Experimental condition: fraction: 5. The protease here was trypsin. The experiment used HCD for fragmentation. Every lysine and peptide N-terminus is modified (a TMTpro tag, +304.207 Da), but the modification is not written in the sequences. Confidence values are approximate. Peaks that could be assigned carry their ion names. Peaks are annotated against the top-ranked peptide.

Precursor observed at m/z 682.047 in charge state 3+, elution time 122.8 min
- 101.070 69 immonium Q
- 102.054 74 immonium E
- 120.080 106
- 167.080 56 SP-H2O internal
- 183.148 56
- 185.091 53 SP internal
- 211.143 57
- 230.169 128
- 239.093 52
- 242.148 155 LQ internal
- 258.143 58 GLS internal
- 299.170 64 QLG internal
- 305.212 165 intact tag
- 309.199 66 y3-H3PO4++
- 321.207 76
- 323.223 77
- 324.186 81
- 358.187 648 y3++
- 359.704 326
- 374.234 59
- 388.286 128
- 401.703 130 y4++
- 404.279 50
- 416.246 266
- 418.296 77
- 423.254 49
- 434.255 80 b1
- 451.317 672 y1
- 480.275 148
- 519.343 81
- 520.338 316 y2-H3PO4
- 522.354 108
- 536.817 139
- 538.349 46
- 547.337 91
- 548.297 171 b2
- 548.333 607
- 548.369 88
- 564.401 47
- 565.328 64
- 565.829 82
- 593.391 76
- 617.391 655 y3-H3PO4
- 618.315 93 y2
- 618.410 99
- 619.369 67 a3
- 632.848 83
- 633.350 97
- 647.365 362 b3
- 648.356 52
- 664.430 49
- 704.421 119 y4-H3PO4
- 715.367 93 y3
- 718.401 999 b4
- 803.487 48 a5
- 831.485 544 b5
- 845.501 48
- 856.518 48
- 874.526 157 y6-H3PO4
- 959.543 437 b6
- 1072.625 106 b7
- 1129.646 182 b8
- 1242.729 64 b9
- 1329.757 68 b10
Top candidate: ENVALQLGLSPS(+79.97)K
Estimated confidence: almost certain
Theoretical neutral mass: 2043.1263 Da
Share of listed intensity explained: 65%
Bond coverage: 12 of 12
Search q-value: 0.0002
Order not fixed by the main ion series: none